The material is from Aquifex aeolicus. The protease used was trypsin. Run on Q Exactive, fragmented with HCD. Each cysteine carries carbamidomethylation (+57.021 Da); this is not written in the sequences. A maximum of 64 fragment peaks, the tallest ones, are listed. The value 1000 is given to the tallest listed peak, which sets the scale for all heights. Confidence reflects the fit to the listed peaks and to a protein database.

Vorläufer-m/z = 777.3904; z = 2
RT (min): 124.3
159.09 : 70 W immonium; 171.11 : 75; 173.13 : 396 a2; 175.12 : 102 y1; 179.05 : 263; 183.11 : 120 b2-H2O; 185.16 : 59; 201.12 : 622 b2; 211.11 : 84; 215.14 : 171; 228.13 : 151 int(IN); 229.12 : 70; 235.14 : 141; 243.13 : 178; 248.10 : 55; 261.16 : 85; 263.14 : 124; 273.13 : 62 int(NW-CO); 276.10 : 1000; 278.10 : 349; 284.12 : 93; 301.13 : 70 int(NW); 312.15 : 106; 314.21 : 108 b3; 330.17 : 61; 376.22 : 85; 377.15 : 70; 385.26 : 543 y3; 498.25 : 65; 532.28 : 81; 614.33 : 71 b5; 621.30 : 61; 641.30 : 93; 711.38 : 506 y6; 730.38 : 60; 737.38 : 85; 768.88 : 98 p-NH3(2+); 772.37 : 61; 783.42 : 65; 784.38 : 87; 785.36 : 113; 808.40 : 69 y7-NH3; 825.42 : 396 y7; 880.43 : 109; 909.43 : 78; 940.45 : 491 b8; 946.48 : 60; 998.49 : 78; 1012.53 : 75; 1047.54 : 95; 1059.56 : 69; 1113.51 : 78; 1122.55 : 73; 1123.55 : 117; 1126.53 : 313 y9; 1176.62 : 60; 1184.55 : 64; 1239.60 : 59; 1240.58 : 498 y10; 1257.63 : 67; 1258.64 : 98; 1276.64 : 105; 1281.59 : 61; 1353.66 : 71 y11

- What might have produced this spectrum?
  1. SLINWDNPNDPIR 0.99

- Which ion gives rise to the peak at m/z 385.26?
  The peak at m/z 385.26 is the ion y3, which here means the last 3 residues (PIR), charge 1+.

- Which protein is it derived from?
  Putative L-lysine 2,3-aminomutase aq_1632 (aq_1632, O67554), residues 42 to 54.

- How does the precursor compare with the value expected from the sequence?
  The error is +1.8 ppm relative to the theoretical m/z of 777.3890.

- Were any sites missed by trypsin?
  Missed cleavages: none.